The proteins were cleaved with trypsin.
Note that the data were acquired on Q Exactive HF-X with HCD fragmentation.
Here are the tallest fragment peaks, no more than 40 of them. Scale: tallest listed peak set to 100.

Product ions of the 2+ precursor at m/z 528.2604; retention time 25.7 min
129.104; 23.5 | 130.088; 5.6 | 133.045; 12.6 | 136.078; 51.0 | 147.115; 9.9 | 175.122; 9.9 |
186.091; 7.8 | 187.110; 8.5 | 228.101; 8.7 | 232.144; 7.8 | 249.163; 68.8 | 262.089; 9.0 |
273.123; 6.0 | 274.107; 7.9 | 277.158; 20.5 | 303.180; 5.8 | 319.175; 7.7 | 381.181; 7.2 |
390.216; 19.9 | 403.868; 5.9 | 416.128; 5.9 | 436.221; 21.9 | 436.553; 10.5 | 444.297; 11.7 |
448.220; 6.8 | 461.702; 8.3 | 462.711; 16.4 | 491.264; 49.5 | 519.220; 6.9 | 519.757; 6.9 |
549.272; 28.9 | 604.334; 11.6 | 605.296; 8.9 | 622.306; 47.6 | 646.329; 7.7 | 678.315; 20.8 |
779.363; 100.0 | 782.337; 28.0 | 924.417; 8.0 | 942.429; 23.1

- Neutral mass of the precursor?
  By the relation M = (m/z − 1.00728) × 2, M is 1054.506 Da.

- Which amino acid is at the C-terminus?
  The residue is arginine (R).

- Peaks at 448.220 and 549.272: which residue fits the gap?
  The spacing comes out at 101.052. That corresponds to threonine (T), residue mass 101.048.

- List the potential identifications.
  IYTETESGR [confident]

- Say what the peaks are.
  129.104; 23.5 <none> | 130.088; 5.6 <none> | 133.045; 12.6 <none> | 136.078; 51.0 <Imm-Y> | 147.115; 9.9 <none> | 175.122; 9.9 <y1> |
186.091; 7.8 <none> | 187.110; 8.5 <none> | 228.101; 8.7 <none> | 232.144; 7.8 <y2> | 249.163; 68.8 <a2> | 262.089; 9.0 <none> |
273.123; 6.0 <none> | 274.107; 7.9 <internal ESG> | 277.158; 20.5 <b2> | 303.180; 5.8 <none> | 319.175; 7.7 <y3> | 381.181; 7.2 <y7-H2O^2+> |
390.216; 19.9 <none> | 403.868; 5.9 <none> | 416.128; 5.9 <none> | 436.221; 21.9 <none> | 436.553; 10.5 <none> | 444.297; 11.7 <none> |
448.220; 6.8 <y4> | 461.702; 8.3 <none> | 462.711; 16.4 <y8-H2O^2+> | 491.264; 49.5 <none> | 519.220; 6.9 <none> | 519.757; 6.9 <none> |
549.272; 28.9 <y5> | 604.334; 11.6 <none> | 605.296; 8.9 <none> | 622.306; 47.6 <none> | 646.329; 7.7 <none> | 678.315; 20.8 <y6> |
779.363; 100.0 <y7> | 782.337; 28.0 <none> | 924.417; 8.0 <y8-H2O> | 942.429; 23.1 <y8>